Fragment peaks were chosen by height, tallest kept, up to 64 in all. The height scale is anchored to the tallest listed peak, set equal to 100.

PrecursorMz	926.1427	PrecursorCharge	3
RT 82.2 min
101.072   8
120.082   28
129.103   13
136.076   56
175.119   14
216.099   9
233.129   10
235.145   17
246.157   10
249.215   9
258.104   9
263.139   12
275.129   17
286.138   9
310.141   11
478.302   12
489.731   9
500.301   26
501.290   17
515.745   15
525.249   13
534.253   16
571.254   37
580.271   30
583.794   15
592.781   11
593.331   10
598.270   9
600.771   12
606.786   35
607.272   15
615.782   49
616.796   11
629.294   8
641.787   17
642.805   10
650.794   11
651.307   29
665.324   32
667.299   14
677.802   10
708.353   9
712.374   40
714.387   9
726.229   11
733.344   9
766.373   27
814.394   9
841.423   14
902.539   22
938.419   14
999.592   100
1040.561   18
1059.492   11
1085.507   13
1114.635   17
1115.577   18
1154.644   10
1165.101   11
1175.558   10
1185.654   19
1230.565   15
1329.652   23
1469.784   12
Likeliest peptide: YPSNMSAHGLTAVYVADPPDVIAFLK (prob. 90%)
Chemical formula: C128H194N30O37S
Theoretical neutral mass: 2775.3942 Da
Precursor mass error: +4.3 ppm
Intensity explained: 53%
Bonds covered: 8 of 25
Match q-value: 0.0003
Taxon: Saccharomyces cerevisiae
Peak assignments:
101.072   8 "n/a"
120.082   28 "imm F"
129.103   13 "y1-H2O"
136.076   56 "imm Y"
175.119   14 "n/a"
216.099   9 "n/a"
233.129   10 "a2"
235.145   17 "int. VY-CO"
246.157   10 "n/a"
249.215   9 "n/a"
258.104   9 "n/a"
263.139   12 "int. VY"
275.129   17 "n/a"
286.138   9 "n/a"
310.141   11 "int. DPP"
478.302   12 "y4"
489.731   9 "n/a"
500.301   26 "y9^2+"
501.290   17 "n/a"
515.745   15 "n/a"
525.249   13 "n/a"
534.253   16 "n/a"
571.254   37 "b11-H2O^2+"
580.271   30 "b11^2+"
583.794   15 "n/a"
592.781   11 "n/a"
593.331   10 "y11^2+"
598.270   9 "n/a"
600.771   12 "n/a"
606.786   35 "b12-H2O^2+"
607.272   15 "b12-NH3^2+"
615.782   49 "b12^2+"
616.796   11 "n/a"
629.294   8 "n/a"
641.787   17 "n/a"
642.805   10 "n/a"
650.794   11 "n/a"
651.307   29 "n/a"
665.324   32 "b13^2+"
667.299   14 "n/a"
677.802   10 "n/a"
708.353   9 "n/a"
712.374   40 "n/a"
714.387   9 "n/a"
726.229   11 "n/a"
733.344   9 "n/a"
766.373   27 "n/a"
814.394   9 "n/a"
841.423   14 "n/a"
902.539   22 "y8"
938.419   14 "n/a"
999.592   100 "y9"
1040.561   18 "y20-NH3^2+"
1059.492   11 "n/a"
1085.507   13 "n/a"
1114.635   17 "y10"
1115.577   18 "n/a"
1154.644   10 "n/a"
1165.101   11 "n/a"
1175.558   10 "n/a"
1185.654   19 "y11"
1230.565   15 "b12"
1329.652   23 "b13"
1469.784   12 "n/a"

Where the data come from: Organism(s): Saccharomyces cerevisiae. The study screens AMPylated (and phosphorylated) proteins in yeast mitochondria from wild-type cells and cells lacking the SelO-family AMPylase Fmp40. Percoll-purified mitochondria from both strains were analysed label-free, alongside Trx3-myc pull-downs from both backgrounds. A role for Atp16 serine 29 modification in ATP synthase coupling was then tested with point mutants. Conditions of this sample: material: mitochondria; genotype: fmp40 deletion; method: Orbitrap Exploris 480, DDA positive mode. The peptides come from proteins digested with trypsin. The spectra were recorded with HCD fragmentation.